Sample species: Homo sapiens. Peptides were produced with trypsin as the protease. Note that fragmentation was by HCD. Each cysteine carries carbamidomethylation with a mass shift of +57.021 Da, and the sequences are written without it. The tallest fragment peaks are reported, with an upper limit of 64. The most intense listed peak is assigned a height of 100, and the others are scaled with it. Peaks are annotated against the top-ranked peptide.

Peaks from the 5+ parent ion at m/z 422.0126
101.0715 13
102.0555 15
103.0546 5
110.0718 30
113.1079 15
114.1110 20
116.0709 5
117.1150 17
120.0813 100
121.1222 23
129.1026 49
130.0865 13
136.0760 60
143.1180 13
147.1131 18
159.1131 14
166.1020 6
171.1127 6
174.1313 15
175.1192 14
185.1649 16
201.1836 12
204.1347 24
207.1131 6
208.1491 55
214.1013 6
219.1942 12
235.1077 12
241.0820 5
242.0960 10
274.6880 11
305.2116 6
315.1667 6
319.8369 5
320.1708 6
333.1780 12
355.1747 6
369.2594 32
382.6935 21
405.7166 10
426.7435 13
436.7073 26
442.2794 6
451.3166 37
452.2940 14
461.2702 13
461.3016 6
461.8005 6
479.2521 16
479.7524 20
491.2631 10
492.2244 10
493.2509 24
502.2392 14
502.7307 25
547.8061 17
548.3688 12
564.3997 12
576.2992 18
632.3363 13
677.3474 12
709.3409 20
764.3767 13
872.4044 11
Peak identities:
imm. F: 120.0813
imm. Y: 136.0760
y(1)-H2O: 129.1026
imm. H: 110.0718
b(7)^2: 436.7073
y(9)-NH3^2: 502.7307
y(2): 204.1347
b(8)^2: 493.2509
y(7)^2: 382.6935
b(6): 709.3409
y(1): 147.1131
y(5): 576.2992
imm. E: 102.0555
y(9)-H2O^2: 502.2392
imm. Q: 101.0715
y(7): 764.3767
y(4): 461.2702
y(1)-NH3: 130.0865
y(6): 677.3474
y(3): 333.1780
b(2): 235.1077
b(7): 872.4044
b(6)^2: 355.1747
y(3)-H2O: 315.1667
a(2): 207.1131
Peptide candidates:
* FSVTHHYLVQESTDKEGK picked at isotope +1 | 90%
Monoisotopic mass: 2104.0225 Da
Source protein: Rab3 GTPase-activating protein catalytic subunit (RAB3GAP1, Q15042)
Position in protein: 72-89
Measured neutral mass: 2105.027 Da (M+1 peak)
Order not fixed by the main ion series: F1-S2, V3-H6, V9-E11